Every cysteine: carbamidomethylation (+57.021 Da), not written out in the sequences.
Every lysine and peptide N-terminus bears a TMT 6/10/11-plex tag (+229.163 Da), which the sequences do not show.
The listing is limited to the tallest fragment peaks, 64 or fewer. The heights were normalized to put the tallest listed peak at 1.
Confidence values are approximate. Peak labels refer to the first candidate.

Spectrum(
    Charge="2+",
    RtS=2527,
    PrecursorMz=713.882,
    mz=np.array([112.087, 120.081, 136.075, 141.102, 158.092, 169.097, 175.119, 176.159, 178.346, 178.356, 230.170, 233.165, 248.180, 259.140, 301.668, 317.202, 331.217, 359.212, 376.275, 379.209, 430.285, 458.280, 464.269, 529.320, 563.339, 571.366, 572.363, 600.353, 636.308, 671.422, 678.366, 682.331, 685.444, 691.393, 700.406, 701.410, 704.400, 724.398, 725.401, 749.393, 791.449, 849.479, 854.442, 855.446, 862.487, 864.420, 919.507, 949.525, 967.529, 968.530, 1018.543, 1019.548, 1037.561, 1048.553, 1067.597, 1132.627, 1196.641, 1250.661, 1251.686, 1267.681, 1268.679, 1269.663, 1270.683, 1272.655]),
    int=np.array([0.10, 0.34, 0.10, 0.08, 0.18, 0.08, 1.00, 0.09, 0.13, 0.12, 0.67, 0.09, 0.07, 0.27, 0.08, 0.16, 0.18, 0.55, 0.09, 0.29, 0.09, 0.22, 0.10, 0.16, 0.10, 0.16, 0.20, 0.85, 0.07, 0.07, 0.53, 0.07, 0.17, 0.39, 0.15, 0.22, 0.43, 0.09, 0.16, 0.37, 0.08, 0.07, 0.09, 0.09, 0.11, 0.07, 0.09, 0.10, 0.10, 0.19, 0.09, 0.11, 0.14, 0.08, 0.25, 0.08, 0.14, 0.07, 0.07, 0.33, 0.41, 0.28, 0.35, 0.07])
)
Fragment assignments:
112.087  imm. R-NH3
120.081  imm. F
158.092  y1-NH3
175.119  y1
230.170  tag ion
317.202  b1
379.209  y3
464.269  b2
563.339  b3
636.308  y6
678.366  b4
749.393  y7
791.449  b5
862.487  b6
864.420  y8
919.507  b7
1048.553  b8
Potential peptides:
- SFVDIAGEGFR | secure
Modifications: only the fixed ones
Bond coverage: 9 of 10

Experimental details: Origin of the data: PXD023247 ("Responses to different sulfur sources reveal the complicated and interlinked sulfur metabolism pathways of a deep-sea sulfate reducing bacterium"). Species of origin: Oceanidesulfovibrio marinus. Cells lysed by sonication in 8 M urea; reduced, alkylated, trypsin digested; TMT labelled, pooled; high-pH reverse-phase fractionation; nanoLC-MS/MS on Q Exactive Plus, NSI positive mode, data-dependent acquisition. Conditions of this sample: run type: fraction series; strain: CS1; material: cells. Protein cleavage by trypsin. Tandem mass spectra were obtained on Q Exactive Plus by means of HCD fragmentation.